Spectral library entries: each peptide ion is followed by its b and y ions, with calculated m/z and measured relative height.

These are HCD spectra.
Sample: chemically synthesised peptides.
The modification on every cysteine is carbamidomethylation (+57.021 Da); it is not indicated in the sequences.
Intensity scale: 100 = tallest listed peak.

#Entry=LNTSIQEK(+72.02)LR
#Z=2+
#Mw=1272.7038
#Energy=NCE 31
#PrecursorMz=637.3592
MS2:
175.119 (16) y1, 228.134 (29) b2, 288.203 (6) y2
329.182 (9) b3, 373.214 (1) y5^2, 473.272 (13) y7^2
493.761 (1) b8^2, 523.796 (13) y8^2, 529.298 (3) b5
550.303 (1) b9^2, 745.420 (100) y5, 945.536 (34) y7
986.515 (1) b8, 1046.584 (23) y8

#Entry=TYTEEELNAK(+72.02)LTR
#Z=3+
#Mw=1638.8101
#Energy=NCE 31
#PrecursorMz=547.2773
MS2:
175.119 (100) y1, 265.118 (16) b2, 276.167 (14) y2
295.187 (14) y4^2, 366.166 (17) b3, 389.251 (47) y3
495.209 (4) b4, 589.367 (27) y4, 660.404 (33) y5
682.833 (9) b11^2, 774.447 (16) y6, 866.378 (20) b7
887.531 (8) y7, 1051.458 (6) b9, 1145.616 (14) y9

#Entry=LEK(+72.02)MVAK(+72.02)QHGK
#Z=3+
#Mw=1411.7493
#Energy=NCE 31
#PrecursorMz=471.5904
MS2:
147.113 (33) y1, 204.134 (35) y2, 222.129 (3) b3^2
243.134 (40) b2, 335.188 (7) y5^2, 341.193 (35) y3
370.706 (25) y6^2, 420.240 (21) y7^2, 443.250 (81) b3
469.252 (20) y4, 485.761 (32) y8^2, 574.291 (16) b4
585.819 (66) y9^2, 650.340 (21) y10^2, 669.368 (38) y5
673.359 (4) b5, 740.405 (100) y6, 744.396 (5) b6
839.473 (58) y7, 970.514 (40) y8

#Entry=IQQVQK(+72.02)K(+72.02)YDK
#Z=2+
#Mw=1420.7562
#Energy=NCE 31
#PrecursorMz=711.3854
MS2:
147.113 (20) y1, 242.150 (100) b2, 262.140 (33) y2
370.208 (40) b3, 399.229 (3) b6^2, 425.203 (31) y3
469.277 (7) b4, 477.251 (1) y6^2, 526.785 (3) y7^2
597.336 (13) b5, 625.319 (57) y4, 638.333 (2) b9^2
654.843 (2) y9^2, 797.452 (2) b6, 825.435 (40) y5
953.494 (37) y6, 997.568 (1) b7, 1052.562 (42) y7
1160.631 (1) b8, 1180.621 (66) y8, 1275.658 (1) b9
1308.679 (7) y9

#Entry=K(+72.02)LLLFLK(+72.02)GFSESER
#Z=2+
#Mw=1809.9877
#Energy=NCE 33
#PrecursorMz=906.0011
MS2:
175.119 (57) y1, 304.162 (4) y2, 314.207 (67) b2
391.194 (17) y3, 427.292 (94) b3, 529.336 (4) b8^2
540.376 (10) b4, 607.268 (16) y5, 687.444 (8) b5
754.337 (10) y6, 800.528 (4) b6, 811.358 (74) y7
1011.474 (62) y8, 1124.558 (65) y9, 1271.627 (100) y10
1384.711 (69) y11, 1497.795 (45) y12, 1610.879 (7) y13

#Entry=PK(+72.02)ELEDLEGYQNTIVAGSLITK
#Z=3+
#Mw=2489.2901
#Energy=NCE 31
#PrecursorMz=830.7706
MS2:
147.113 (34) y1, 248.160 (18) y2, 298.176 (11) b2
335.176 (3) b5^2, 361.245 (24) y3, 392.690 (6) b6^2
427.219 (31) b3, 474.329 (11) y4, 513.753 (6) b8^2
540.303 (17) b4, 561.361 (4) y5, 618.382 (31) y6
669.345 (16) b5, 689.419 (36) y7, 704.396 (59) y13^2
732.906 (3) y14^2, 784.372 (40) b6, 788.488 (87) y8
795.370 (14) b13^2, 897.456 (8) b7, 901.572 (17) y9
911.483 (3) y17^2, 965.476 (100) b17^2, 1002.619 (15) y10
1026.499 (13) b8, 1083.520 (3) b9, 1116.662 (25) y11
1172.600 (3) b21^2, 1407.784 (1) y13

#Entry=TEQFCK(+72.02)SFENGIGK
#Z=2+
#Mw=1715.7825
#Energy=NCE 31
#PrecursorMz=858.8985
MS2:
147.113 (54) y1, 204.134 (100) y2, 231.098 (86) b2
317.218 (17) y3, 359.156 (93) b3, 374.240 (49) y4
426.217 (4) y8^2, 488.283 (31) y5, 506.225 (26) b4
526.275 (9) y9^2, 617.325 (28) y6, 679.824 (3) y11^2
700.793 (3) b11^2, 743.853 (4) y12^2, 764.394 (36) y7
785.846 (3) b13^2, 851.426 (96) y8, 1051.542 (29) y9
1100.472 (1) b8, 1358.641 (3) y11, 1486.699 (1) y12